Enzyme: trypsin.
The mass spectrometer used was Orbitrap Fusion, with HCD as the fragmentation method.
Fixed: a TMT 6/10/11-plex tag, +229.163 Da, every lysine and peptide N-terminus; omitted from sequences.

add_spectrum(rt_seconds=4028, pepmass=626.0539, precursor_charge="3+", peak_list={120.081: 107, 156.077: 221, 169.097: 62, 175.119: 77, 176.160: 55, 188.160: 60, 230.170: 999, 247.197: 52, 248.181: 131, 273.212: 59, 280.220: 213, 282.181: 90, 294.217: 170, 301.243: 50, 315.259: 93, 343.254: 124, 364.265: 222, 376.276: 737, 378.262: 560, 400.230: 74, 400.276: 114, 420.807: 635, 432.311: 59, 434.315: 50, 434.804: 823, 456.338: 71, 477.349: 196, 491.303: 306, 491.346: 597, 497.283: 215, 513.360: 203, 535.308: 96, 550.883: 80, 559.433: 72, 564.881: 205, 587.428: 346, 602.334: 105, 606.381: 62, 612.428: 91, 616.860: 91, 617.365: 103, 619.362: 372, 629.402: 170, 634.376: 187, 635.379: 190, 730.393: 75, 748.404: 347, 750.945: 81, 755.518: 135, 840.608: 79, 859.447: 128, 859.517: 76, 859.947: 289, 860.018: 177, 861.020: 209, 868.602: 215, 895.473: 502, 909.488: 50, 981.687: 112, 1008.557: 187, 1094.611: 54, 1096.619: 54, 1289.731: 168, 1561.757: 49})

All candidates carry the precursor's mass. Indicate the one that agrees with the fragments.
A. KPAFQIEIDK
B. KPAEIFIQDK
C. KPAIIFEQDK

C (KPAIIFEQDK).

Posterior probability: 99%
Fragment ions:
mz,ion
376.276,y1 +K
491.303,y2 +D
619.362,y3 +Q
748.404,y4 +E
895.473,y5 +F
1008.557,y6 +I
1289.731,y9 +PAI
587.428,b1 +K
294.217,b1^2+
755.518,b3 +PA
378.262,b3^2+
868.602,b4 +I
434.804,b4^2+
981.687,b5 +I
491.346,b5^2+
564.881,b6^2+ +F
629.402,b7^2+ +E
750.945,b9^2+ +QD
602.334,y3-NH3
730.393,y4-H2O
559.433,a1
840.608,a4
169.097,internal PA
282.181,internal PAI
120.081,immonium F
230.170,whole tag